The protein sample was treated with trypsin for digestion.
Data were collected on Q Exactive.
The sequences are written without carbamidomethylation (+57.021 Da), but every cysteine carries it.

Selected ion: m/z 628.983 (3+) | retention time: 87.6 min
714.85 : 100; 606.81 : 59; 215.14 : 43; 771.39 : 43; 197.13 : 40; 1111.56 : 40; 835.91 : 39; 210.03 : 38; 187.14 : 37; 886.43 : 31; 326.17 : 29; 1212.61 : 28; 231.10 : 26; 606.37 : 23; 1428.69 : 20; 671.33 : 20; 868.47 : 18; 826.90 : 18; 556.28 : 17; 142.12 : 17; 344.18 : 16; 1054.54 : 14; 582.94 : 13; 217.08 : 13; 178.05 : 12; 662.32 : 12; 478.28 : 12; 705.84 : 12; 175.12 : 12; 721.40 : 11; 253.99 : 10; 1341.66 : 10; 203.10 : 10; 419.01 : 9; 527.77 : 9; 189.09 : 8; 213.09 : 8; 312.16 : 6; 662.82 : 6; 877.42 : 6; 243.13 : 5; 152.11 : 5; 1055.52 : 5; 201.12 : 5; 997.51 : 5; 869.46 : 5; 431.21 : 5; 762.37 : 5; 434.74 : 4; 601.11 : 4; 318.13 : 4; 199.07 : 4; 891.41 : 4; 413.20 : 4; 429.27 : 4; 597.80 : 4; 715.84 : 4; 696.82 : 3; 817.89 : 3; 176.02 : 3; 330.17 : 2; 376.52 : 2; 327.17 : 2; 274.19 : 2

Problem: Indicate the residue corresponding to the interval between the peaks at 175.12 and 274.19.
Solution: The residue mass of valine (V) is 99.07, which matches the gap of 99.07.

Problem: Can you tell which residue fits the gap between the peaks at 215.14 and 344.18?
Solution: Peak-to-peak difference 129.04; matches glutamate (E), residue mass 129.04.

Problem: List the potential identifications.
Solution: ITEISETGGEFDKGFVR [0.99]

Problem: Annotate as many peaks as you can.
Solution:
m/z 175.12: y_1
m/z 187.14: a_2
m/z 189.09: internal SE-CO
m/z 197.13: b_2-H2O
m/z 199.07: internal SE-H2O
m/z 201.12: internal IS
m/z 203.10: internal TE-CO
m/z 213.09: internal TE-H2O
m/z 215.14: b_2
m/z 217.08: internal SE
m/z 231.10: internal TE
m/z 274.19: y_2
m/z 312.16: internal EIS-H2O
m/z 318.13: internal SET
m/z 326.17: b_3-H2O
m/z 330.17: internal EIS
m/z 344.18: b_3
m/z 431.21: internal TEIS
m/z 434.74: y_7++
m/z 478.28: y_4
m/z 527.77: y_9++
m/z 556.28: y_10++
m/z 597.80: y_11-H2O++
m/z 606.37: y_5
m/z 606.81: y_11++
m/z 662.32: y_12-H2O++
m/z 662.82: y_12-NH3++
m/z 671.33: y_12++
m/z 705.84: y_13-H2O++
m/z 714.85: y_13++
m/z 721.40: y_6
m/z 762.37: y_14-H2O++
m/z 771.39: y_14++
m/z 826.90: y_15-H2O++
m/z 835.91: y_15++
m/z 868.47: y_7
m/z 877.42: y_16-H2O++
m/z 886.43: y_16++
m/z 997.51: y_8
m/z 1054.54: y_9
m/z 1111.56: y_10
m/z 1212.61: y_11
m/z 1341.66: y_12
m/z 1428.69: y_13

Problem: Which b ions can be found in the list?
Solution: b2 and b3.

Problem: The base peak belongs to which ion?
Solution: The peak at m/z 714.85 comes from y_13++, that is, the last 13 residues (SETGGEFDKGFVR), charge 2+.